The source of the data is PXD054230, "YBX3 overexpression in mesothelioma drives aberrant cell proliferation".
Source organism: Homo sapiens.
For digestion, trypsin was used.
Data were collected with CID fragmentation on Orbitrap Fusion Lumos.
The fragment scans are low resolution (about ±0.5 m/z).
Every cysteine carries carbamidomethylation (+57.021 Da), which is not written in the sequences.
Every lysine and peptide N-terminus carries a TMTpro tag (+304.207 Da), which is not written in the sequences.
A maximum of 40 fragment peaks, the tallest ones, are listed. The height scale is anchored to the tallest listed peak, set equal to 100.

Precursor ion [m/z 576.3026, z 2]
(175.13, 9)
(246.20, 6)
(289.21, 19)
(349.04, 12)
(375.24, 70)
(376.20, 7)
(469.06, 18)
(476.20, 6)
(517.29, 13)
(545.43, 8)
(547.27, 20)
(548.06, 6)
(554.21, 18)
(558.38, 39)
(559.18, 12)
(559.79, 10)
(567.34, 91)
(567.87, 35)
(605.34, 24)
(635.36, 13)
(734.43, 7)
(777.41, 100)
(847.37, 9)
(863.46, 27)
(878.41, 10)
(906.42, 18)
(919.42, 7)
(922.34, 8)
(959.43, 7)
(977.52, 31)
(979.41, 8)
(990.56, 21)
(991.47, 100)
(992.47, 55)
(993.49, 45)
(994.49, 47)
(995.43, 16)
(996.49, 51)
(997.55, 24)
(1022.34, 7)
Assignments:
ion	m/z
y1	175.13
y3	375.24
y5	547.27
b2	476.20
b3	605.34
b5	777.41
b6	878.41
b7	977.52
b7-H2O	959.43
precursor-H2O^2+	567.34
y3 iso1	376.20
Ranked matches: {"GNEGDTVR": "98%"}
Modified residues: only the fixed ones
Monoisotopic mass: 1150.5903 Da
Explained intensity: 36%
Protein's organism: Homo sapiens
Precursor neutral mass: 1150.591 Da
Residues whose order the peaks leave open: G1-N2, G4-D5